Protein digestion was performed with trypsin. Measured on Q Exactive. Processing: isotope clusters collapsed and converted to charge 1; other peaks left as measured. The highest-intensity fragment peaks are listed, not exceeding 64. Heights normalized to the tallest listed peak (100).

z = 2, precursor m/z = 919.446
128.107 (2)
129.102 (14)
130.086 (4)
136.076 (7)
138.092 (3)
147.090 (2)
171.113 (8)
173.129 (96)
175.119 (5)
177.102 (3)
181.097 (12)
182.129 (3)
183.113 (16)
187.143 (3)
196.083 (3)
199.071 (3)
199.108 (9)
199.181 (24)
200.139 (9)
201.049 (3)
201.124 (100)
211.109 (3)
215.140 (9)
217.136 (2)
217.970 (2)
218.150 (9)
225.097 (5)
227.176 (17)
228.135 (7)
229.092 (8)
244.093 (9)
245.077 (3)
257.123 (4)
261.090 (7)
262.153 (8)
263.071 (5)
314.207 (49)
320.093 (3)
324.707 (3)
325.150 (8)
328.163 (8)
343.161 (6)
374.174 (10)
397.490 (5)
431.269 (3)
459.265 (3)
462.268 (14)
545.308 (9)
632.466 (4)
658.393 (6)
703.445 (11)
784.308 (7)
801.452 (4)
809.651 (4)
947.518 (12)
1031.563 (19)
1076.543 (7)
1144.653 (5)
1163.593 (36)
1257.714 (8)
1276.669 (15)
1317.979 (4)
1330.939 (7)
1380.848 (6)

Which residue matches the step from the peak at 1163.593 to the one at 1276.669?
The interval measures 113.076 and matches leucine or isoleucine (L/I), residue mass 113.084.

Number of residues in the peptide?
16 amino acid residues.

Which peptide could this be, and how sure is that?
  LGM(+15.99)DELSEEDKLTVSR 99%

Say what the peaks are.
171.113,b2
175.119,y1
262.153,y2
462.268,y4
703.445,y6
801.452,y7-NH3
947.518,y8
1163.593,y10
1276.669,y11

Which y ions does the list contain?
y1, y2, y4, y6, y8, y10 and y11.